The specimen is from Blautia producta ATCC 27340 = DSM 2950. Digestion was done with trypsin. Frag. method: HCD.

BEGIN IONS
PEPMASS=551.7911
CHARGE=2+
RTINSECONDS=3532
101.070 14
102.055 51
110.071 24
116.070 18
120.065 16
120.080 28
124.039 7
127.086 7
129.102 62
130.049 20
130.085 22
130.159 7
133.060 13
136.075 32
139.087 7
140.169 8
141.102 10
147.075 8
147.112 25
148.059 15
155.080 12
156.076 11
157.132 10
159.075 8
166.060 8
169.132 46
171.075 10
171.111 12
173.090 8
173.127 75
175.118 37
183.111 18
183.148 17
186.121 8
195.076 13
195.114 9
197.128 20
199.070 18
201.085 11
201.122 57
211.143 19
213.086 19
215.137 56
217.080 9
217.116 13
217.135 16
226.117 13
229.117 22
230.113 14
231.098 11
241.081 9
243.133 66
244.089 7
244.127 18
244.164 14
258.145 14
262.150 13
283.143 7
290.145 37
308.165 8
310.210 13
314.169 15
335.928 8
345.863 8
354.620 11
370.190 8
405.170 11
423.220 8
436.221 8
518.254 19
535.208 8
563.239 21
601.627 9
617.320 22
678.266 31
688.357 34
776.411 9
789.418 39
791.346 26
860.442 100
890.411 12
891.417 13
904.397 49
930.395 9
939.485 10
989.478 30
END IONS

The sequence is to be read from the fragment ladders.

The precursor is at m/z 551.7911, its charge is 2+, and its neutral mass is 1101.568 Da.

From a start of water plus a proton (19.018), the y ions read from the C-terminal end:
y1 175.118: +156.100 = R
y2 290.145: +115.027 = D
y3 405.170: +115.025 = D
y4 518.254: +113.084 = L/I
y5 617.320: +99.066 = V
y6 688.357: +71.037 = A
y8 860.442: +172.085 = possibly A + T
y9 989.478: +129.036 = E
From the end of the y ladder to the whole peptide (MH+): 113.10 = L/I

b series, reading in from the N-terminus, initial value a proton (1.007):
b2 243.133: +242.126 = possibly E + L/I, or K + N
b3 314.169: +71.036 = A

Joining the ladders at b 314.169 and y 688.357: 101.06 = T

Peptide: IEATAVLDDR | calculated mass: 1101.567 Da. The ladders do not distinguish L from I.

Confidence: 0.99
Interpreted peaks: 102.055 imm E, 175.118 y1, 215.137 a2, 226.117 int(ATA-H2O), 243.133 b2, 244.127 int(ATA), 290.145 y2, 314.169 b3, 405.170 y3, 518.254 y4, 617.320 y5, 688.357 y6, 860.442 y8, 989.478 y9